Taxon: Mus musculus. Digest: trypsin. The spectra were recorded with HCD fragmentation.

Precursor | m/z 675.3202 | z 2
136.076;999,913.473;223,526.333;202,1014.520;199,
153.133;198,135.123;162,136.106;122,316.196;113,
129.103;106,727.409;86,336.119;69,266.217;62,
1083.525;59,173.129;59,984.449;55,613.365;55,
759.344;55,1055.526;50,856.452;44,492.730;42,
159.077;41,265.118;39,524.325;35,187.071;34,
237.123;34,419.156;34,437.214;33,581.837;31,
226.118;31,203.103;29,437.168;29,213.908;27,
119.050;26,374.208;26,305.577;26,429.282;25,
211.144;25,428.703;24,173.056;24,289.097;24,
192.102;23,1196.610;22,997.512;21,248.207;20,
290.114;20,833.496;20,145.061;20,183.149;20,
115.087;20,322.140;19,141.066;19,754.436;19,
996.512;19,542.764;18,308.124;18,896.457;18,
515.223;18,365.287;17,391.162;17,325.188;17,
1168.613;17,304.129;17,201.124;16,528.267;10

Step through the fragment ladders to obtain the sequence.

A precursor at m/z 675.3202 with charge 2+ means a neutral mass of 1348.626 Da.

The y-ion series, read from the C-terminus, with a start of 19.018 (water plus a proton):
y1 153.133: +134.115 = K(+6.02)
y2 316.196: +163.063 = Y
y3 429.282: +113.086 = L/I
y4 526.333: +97.051 = P
y5 613.365: +87.032 = S
y6 727.409: +114.044 = N
y7 856.452: +129.043 = E
y8 913.473: +57.021 = G
y9 1014.520: +101.047 = T
Intact peptide (MH+) less the final y ion: 335.11 = an unassigned stretch

b ions in order from the N-terminus, measured from a proton (1.007):
b2 173.056: +172.049 = a gap that fits D + G (order open)
b3 336.119: +163.063 = Y
b4 437.168: +101.049 = T

Result: [172.049 Da]YTGENSPLYK[Label:13C(6)], incomplete where a mass is shown. Read L as L or I.

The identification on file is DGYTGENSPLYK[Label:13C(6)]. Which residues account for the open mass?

The gap of 172.049 is DG, calculated 172.048.
Total: 1348.624 Da calculated, 1348.626 Da from the precursor.

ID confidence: very high
Assignments: 135.123 -> y1-H2O; 136.076 -> imm Y; 136.106 -> y1-NH3; 141.066 -> int. TG-H2O; 145.061 -> a2; 153.133 -> y1; 159.077 -> int. TG; 173.056 -> b2; 183.149 -> int. PL-CO; 187.071 -> int. GE; 211.144 -> int. PL; 237.123 -> int. YT-CO; 265.118 -> int. YT; 304.129 -> int. GYT-H2O; 308.124 -> a3; 316.196 -> y2; 322.140 -> int. GYT; 336.119 -> b3; 374.208 -> int. PLY; 419.156 -> b4-H2O; 429.282 -> y3; 437.168 -> b4; 526.333 -> y4; 613.365 -> y5; 727.409 -> y6; 856.452 -> y7; 913.473 -> y8; 996.512 -> y9-H2O; 997.512 -> y9-H2O M+1; 1014.520 -> y9